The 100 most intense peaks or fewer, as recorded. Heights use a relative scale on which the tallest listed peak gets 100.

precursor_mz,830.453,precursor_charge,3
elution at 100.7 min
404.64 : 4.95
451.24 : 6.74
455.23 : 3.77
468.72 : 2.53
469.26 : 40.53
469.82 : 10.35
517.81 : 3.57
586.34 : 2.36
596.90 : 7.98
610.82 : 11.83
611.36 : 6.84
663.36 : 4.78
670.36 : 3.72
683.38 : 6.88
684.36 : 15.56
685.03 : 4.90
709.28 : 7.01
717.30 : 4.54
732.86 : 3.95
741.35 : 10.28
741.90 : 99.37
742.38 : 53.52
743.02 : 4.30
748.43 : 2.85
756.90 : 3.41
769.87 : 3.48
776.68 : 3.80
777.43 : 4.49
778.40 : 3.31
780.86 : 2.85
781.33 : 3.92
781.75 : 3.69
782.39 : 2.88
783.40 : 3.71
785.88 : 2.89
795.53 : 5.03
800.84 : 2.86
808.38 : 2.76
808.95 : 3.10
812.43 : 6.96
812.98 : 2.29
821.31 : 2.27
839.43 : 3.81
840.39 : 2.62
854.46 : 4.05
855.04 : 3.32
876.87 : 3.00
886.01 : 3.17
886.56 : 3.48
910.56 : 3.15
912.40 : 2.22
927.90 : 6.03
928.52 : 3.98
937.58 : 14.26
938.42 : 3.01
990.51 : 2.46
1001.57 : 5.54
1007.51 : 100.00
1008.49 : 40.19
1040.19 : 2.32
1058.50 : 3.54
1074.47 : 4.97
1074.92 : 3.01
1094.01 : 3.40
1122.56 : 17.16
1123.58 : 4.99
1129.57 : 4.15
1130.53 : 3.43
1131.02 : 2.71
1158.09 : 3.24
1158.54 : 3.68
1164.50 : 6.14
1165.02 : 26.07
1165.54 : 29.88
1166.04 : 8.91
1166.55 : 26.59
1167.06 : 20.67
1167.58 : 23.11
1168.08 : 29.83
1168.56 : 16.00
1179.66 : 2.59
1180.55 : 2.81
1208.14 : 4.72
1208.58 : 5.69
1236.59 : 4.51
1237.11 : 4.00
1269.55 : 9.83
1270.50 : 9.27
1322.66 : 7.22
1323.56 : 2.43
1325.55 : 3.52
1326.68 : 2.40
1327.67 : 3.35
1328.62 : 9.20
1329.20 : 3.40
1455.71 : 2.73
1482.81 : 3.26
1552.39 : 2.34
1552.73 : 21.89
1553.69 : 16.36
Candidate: (+304.21)-K(+304.21)AEPWFDPAGFFLAER (0.99)
Modified residues: a TMTpro tag on the N-terminus and a TMTpro tag on K1; Calculated monoisotopic mass: 2488.3400 Da; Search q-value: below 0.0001; From protein: Mycothiol acetyltransferase (mshD, A0A291QAJ3); Precursor neutral mass: 2488.337 Da; Order not shown by the fragments: A2-E3, L13-E15
Assigned peaks:
- b3^2+, 469.26
- b5^2+, 610.82
- b6^2+, 684.36
- b7^2+, 741.90
- y7, 839.43
- y7 13C, 840.39
- b10^2+, 854.46
- y15^2+, 876.87
- y8, 910.56
- b3, 937.58
- b3 13C, 938.42
- b12^2+, 1001.57
- y9, 1007.51
- y9 13C, 1008.49
- y10, 1122.56
- y10 13C, 1123.58
- b15^2+, 1158.09
- y11, 1269.55
- y11 13C, 1270.50
- y12, 1455.71
- b7, 1482.81
- y13, 1552.73
- y13 13C, 1553.69

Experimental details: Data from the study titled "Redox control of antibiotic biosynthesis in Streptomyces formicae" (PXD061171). Sample: Streptomyces formicae. Conditions of this sample: material: whole-cell biomass; medium: SFM agar; time: 5 days growth. Proteins were proteolysed with trypsin. Run on Orbitrap Eclipse, fragmented with CID. Fragment tolerance: 0.5 m/z.